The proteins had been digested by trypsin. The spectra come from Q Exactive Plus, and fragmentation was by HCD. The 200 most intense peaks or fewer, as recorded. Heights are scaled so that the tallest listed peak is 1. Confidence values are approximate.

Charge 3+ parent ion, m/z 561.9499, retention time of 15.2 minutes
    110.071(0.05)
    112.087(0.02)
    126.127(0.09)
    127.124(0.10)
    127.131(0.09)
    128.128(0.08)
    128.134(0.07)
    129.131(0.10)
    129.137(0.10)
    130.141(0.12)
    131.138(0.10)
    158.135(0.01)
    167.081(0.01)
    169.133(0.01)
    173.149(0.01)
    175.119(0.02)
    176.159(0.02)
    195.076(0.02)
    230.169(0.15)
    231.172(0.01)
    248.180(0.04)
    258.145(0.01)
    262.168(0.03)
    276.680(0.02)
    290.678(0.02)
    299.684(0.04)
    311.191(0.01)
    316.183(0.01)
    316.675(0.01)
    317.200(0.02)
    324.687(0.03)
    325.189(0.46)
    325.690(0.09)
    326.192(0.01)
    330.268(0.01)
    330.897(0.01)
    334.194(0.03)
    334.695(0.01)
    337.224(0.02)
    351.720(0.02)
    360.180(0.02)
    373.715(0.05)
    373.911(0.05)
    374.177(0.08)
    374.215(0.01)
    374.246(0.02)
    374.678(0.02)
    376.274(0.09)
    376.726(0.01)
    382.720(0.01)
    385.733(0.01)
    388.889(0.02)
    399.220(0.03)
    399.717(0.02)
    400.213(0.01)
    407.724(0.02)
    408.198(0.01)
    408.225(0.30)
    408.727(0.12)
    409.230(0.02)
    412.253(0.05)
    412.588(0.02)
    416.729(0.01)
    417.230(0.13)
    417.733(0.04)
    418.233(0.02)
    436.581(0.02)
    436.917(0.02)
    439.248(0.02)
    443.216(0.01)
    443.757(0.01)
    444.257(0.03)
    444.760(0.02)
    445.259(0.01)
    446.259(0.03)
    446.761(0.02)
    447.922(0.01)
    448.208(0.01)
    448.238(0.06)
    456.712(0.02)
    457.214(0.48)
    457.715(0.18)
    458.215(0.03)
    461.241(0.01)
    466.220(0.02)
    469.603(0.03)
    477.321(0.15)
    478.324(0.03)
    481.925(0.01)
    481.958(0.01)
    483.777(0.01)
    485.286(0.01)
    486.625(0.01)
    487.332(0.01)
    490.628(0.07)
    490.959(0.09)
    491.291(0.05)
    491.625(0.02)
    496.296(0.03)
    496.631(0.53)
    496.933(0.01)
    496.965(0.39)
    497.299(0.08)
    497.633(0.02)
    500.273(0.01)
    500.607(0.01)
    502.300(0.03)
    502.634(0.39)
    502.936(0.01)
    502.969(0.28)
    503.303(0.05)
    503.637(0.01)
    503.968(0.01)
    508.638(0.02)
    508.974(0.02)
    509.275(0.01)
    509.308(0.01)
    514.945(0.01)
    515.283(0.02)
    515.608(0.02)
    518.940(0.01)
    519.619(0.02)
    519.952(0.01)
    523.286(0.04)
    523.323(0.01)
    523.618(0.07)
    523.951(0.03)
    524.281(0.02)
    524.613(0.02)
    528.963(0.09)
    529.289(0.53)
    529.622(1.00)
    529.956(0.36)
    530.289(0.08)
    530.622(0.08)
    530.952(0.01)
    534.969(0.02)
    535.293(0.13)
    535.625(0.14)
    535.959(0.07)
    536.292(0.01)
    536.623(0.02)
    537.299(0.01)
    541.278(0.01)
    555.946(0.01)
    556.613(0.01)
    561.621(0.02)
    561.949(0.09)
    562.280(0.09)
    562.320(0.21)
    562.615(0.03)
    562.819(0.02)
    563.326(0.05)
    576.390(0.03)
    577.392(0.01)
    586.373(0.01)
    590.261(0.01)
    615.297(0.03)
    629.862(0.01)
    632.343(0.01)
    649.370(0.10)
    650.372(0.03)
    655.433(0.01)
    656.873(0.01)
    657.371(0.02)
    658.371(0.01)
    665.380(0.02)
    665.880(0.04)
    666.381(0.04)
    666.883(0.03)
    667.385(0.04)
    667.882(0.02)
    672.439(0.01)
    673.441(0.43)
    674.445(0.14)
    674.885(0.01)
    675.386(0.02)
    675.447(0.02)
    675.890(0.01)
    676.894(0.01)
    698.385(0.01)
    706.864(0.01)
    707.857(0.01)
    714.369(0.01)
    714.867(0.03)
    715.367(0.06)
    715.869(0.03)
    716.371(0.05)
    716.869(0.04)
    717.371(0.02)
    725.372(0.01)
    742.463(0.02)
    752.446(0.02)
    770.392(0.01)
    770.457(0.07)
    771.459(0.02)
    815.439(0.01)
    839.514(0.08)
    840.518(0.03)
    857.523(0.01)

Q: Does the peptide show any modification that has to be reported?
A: Yes, list a TMT 6/10/11-plex tag on the N-terminus, phosphorylation on S4, phosphorylation on S6 and a TMT 6/10/11-plex tag on K10.

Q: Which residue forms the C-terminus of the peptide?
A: Residue: lysine (K).

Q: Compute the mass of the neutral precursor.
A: 1682.828 Da, where the mass equals 3 times (m/z − 1.00728).

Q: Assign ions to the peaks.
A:
m/z 376.27: y1 +K[TMT6plex]
m/z 477.32: y2 +T
m/z 576.39: y3 +V
m/z 673.44: y4 +P
m/z 337.22: y4²⁺
m/z 523.32: b2 +[TMT6plex]-HR
m/z 262.17: b2²⁺
m/z 290.68: b3²⁺ +G
m/z 374.18: b4²⁺ +S[Phospho]
m/z 655.43: y4-H2O
m/z 742.46: y5-H3PO4
m/z 839.51: y6-H3PO4
m/z 649.37: b4-H3PO4
m/z 325.19: b4-H3PO4²⁺
m/z 373.72: b5-H3PO4²⁺
m/z 457.21: b6-H3PO4²⁺
m/z 529.29: p-H3PO4³⁺
m/z 555.95: p-H2O³⁺
m/z 561.95: p³⁺
m/z 110.07: imm. H
m/z 112.09: imm. R-NH3
m/z 230.17: cleaved tag
m/z 126.13: tag reporter
m/z 127.12: tag reporter
m/z 127.13: tag reporter
m/z 128.13: tag reporter
m/z 128.13: tag reporter
m/z 129.13: tag reporter
m/z 129.14: tag reporter
m/z 130.14: tag reporter
m/z 131.14: tag reporter
m/z 231.17: cleaved tag isotope
m/z 325.69: b4-H3PO4²⁺ isotope
m/z 326.19: b4-H3PO4²⁺ 2nd isotope
m/z 374.22: b5-H3PO4²⁺ isotope
m/z 374.68: b4²⁺ isotope
m/z 457.72: b6-H3PO4²⁺ isotope
m/z 458.22: b6-H3PO4²⁺ 2nd isotope
m/z 478.32: y2 isotope
m/z 529.62: p-H3PO4³⁺ isotope
m/z 529.96: p-H3PO4³⁺ 2nd isotope
m/z 530.29: p-H3PO4³⁺ 3rd isotope
m/z 562.28: p³⁺ isotope
m/z 562.62: p³⁺ 2nd isotope
m/z 577.39: y3 isotope
m/z 650.37: b4-H3PO4 isotope
m/z 674.45: y4 isotope
m/z 675.45: y4 2nd isotope
m/z 840.52: y6-H3PO4 isotope

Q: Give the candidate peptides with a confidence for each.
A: [TMT6plex]-HRGS[Phospho]PS[Phospho]PVTK[TMT6plex]
Estimated confidence: almost certain

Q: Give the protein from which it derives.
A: Serine/arginine repetitive matrix protein 1 (srrm1, E7F1X7), residues 664 to 673.